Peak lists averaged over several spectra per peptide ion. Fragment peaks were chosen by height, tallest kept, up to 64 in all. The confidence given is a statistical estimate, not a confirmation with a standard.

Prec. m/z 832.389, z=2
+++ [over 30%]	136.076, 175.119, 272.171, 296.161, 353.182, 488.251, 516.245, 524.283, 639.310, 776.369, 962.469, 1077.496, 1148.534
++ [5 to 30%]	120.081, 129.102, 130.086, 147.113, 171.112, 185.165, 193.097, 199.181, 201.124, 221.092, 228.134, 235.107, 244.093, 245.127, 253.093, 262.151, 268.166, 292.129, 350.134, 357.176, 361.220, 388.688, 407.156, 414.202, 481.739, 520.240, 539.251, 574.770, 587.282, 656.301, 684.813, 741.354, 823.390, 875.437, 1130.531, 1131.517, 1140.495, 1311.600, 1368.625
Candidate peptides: {"E(-18.01)AIGYADSVHDYVSR": 0.99}
Modified residues: cyclisation to pyroglutamate on E1
Elemental formula: C73H106N20O25
Calculated mass: 1662.7638 Da
Matched intensity: 84%
Cleavages seen: 13 of 14
Protein's organism: Escherichia coli
Residues the ladder does not order: E1-A2
Fragment ions: immonium Y (136.076); internal IG (171.112); y1+ (175.119); internal GY-CO (193.097); internal GY (221.092); internal YA (235.107); y2-NH3+ (245.127); internal HD (253.093); y2+ (262.151); a3+ (268.166); internal GYA (292.129); b3+ (296.161); internal YAD (350.134); b4+ (353.182); y3+ (361.220); internal GYAD (407.156); y8++ (481.739); a5+ (488.251); b5+ (516.245); y4+ (524.283); y9++ (539.251); y10++ (574.770); b6+ (587.282); y5+ (639.310); y11++ (656.301); y12++ (684.813); y13++ (741.354); y6+ (776.369); p-H2O++ (823.390); y7+ (875.437); y8+ (962.469); y9+ (1077.496); y10-H2O+ (1130.531); y10-NH3+ (1131.517); b11+ (1140.495); y10+ (1148.534); y11+ (1311.600); y12+ (1368.625)

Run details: Material from Escherichia coli was analysed. Acquired with HCD fragmentation.